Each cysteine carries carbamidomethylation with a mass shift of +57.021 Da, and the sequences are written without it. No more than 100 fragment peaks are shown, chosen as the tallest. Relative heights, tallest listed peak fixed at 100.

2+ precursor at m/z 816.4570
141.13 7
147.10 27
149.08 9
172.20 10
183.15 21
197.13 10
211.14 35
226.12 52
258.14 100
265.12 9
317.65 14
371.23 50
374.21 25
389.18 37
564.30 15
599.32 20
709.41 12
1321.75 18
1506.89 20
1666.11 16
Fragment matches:
- y5, 564.30
- b3 +SGI, 258.14
- b4 +L, 371.23
- internal YPL, 374.21
- internal PQY, 389.18
Proposed peptide: SGILVPIPQYPLYTA
Est. probability: 0.60
Runners-up: another sequence or form (0.40)
Observed mass: 1630.899 Da

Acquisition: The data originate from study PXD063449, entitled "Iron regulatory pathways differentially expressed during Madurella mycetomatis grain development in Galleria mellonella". Species of origin: Madurella mycetomatis. Sample conditions: strain: MM55; material: mycelia; treatment: iron limitation; time: 7 days; medium: iron-deplete yeast nitrogen base with glucose and glutamine, pH 6.5; extract: SDS lysate, FASP tryptic digest. Protein digestion was performed with trypsin. The spectra come from Q Exactive, and fragmentation was by HCD.